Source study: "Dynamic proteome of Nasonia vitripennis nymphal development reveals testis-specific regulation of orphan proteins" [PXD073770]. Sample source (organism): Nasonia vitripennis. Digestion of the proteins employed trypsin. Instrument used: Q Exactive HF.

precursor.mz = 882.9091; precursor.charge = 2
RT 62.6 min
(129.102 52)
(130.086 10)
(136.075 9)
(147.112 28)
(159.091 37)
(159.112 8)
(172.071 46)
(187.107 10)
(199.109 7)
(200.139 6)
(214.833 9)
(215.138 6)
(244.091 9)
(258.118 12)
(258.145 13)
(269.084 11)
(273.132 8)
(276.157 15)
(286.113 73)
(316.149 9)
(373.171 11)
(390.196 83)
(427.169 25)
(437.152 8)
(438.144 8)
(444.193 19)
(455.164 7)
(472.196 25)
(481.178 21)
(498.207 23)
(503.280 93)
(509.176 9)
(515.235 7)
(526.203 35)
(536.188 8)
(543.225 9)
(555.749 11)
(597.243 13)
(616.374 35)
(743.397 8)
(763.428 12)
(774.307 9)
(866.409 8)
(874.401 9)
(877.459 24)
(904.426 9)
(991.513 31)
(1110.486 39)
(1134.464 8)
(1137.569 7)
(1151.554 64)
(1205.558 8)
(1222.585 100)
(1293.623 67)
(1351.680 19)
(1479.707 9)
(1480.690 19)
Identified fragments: [(147.112, "y1"), (276.157, "y2"), (390.196, "y3"), (503.280, "y4"), (616.374, "y5"), (763.428, "y6"), (991.513, "y8"), (1151.554, "y9"), (1222.585, "y10"), (1293.623, "y11"), (1479.707, "y12"), (172.071, "b2"), (286.113, "b3"), (472.196, "b4"), (543.225, "b5"), (774.307, "b7"), (129.102, "y1-H2O"), (130.086, "y1-NH3"), (258.145, "y2-H2O"), (373.171, "y3-NH3"), (1205.558, "y10-NH3"), (269.084, "b3-NH3"), (455.164, "b4-NH3"), (526.203, "b5-NH3"), (597.243, "b6-NH3"), (258.118, "a3"), (515.235, "a5"), (874.401, "parent-NH3++"), (244.091, "internal-NE"), (536.188, "internal-C[+57.0215]NNF"), (159.091, "immonium W")]
Assignment: NGNWAAC[+57.0215]NNFIINEK, almost certain, 99%
Modified residues: carbamidomethylation on C7
Elemental formula: C76H113N23O24S
Calculated monoisotopic mass: 1763.8050 Da
Precursor mass error: -0.7 ppm
Share of listed intensity explained: 74%
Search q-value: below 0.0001
From protein: Eukaryotic translation initiation factor 3 subunit C (A0A7M7QF20)
Protein positions: 710-724
Organism: Nasonia vitripennis